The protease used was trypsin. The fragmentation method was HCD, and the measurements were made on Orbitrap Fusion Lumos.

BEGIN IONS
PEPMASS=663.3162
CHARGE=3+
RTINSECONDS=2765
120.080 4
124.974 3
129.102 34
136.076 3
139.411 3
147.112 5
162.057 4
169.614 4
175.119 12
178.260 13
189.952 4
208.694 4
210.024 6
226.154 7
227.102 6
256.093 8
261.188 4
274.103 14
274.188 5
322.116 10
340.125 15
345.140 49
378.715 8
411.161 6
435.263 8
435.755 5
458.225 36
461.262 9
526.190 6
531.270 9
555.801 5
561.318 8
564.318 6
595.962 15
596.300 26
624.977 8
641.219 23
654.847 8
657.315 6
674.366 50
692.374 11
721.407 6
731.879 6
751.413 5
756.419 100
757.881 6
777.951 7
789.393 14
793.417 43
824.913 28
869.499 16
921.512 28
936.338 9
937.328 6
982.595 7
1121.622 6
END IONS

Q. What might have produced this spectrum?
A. DSHADDPESIKTQELFR (99%)

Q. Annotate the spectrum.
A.
- imm F, 120.080
- y1, 175.119
- b3-H2O, 322.116
- b3, 340.125
- b4, 411.161
- y7(2+), 461.262
- b5, 526.190
- y9(2+), 561.318
- y4, 564.318
- y15(3+), 595.962
- y15(3+) isotope, 596.300
- y16(3+), 624.977
- b6, 641.219
- parent-H2O(3+), 657.315
- y11(2+), 674.366
- y5, 692.374
- y12(2+), 731.879
- y13(2+), 789.393
- y6, 793.417
- y14(2+), 824.913
- y7, 921.512
- b9-H2O, 936.338
- y9, 1121.622